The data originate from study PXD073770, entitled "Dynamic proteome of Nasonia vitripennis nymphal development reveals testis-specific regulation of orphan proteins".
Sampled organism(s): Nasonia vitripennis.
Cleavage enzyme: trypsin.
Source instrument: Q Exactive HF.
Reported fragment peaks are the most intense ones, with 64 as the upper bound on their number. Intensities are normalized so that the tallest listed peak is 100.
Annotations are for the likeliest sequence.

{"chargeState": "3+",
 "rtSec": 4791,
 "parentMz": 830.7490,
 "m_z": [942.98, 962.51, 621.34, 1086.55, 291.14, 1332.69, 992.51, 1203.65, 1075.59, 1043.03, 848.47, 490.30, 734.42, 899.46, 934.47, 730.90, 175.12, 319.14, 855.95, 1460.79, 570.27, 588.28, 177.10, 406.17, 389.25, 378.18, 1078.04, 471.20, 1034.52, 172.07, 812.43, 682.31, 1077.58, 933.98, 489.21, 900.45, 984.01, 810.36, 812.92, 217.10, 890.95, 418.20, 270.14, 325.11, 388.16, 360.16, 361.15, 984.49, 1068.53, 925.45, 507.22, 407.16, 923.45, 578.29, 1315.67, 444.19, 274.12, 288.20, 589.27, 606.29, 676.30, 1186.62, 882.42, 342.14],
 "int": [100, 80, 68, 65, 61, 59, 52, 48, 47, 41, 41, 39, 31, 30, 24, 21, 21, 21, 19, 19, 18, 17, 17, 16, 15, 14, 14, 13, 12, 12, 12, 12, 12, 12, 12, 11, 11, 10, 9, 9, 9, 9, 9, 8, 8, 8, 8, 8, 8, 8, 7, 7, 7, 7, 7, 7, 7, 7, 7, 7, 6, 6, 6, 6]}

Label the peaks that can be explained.
172.07 b3 | 175.12 y1 | 288.20 y2 | 291.14 a4 | 319.14 b4 | 378.18 a5 | 388.16 b5-H2O | 389.25 y3 | 406.17 b5 | 489.21 b6-H2O | 490.30 y4 | 507.22 b6 | 578.29 a7 | 588.28 b7-H2O | 606.29 b7 | 621.34 y5 | 730.90 y12 2+ | 734.42 y6 | 812.43 y13 2+ | 848.47 y7 | 855.95 y14 2+ | 890.95 y15-NH3 2+ | 899.46 y15 2+ | 933.98 y16-H2O 2+ | 934.47 y16-NH3 2+ | 942.98 y16 2+ | 962.51 y8 | 992.51 y17 2+ | 1034.52 y18-NH3 2+ | 1043.03 y18 2+ | 1075.59 y9 | 1078.04 y19-NH3 2+ | 1086.55 y19 2+ | 1186.62 y10-NH3 | 1203.65 y10 | 1315.67 y11-NH3 | 1332.69 y11 | 1460.79 y12

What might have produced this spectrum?
GGGFSTVSSSYKEQLNNLMTTLR
Chance of being right: 0.99